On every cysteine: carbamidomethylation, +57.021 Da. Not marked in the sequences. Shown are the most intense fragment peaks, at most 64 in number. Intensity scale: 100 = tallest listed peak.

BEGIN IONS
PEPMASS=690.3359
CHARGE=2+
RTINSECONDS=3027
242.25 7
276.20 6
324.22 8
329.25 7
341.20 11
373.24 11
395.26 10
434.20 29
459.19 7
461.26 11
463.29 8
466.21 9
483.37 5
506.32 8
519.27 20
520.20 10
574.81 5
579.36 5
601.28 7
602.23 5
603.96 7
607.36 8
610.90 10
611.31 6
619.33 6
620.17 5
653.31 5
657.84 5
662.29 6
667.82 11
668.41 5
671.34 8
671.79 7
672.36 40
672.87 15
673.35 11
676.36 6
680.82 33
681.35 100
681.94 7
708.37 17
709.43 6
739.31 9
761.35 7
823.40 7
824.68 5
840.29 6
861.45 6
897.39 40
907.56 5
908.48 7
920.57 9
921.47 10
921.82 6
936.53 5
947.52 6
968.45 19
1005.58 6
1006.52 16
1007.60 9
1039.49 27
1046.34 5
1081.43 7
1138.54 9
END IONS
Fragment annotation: 242.25 is b2; 324.22 is b3-NH3; 329.25 is y3; 341.20 is b3; 395.26 is b4-NH3; 466.21 is b5-NH3; 483.37 is b5; 579.36 is y5; 681.35 is prec-H2O++; 739.31 is y6; 823.40 is y7-NH3; 840.29 is y7; 897.39 is y8; 968.45 is y9; 1039.49 is y10; 1138.54 is y11
Peptide candidates: {"QLVAAGTCSYGPR": "high"}
Modified residues: only the fixed ones
Monoisotopic mass: 1378.6663 Da
Error: -6.6 ppm
Bonds covered: 8 of 12
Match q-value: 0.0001
From protein: Fructose-bisphosphatase (AB1Y20_008205, A0AB34IUS8)
Position in protein: 177-189

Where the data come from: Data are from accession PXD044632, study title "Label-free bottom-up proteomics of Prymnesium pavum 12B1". The sample was sourced from Prymnesium parvum. Sample details: strain: 12B1; material: lyophilized cell pellet; extract: tryptic peptides (urea/SDS lysate). Protein digestion was performed with trypsin. Acquisition details: instrument Orbitrap Fusion, fragmentation CID. Fragment tolerance: 0.5 m/z.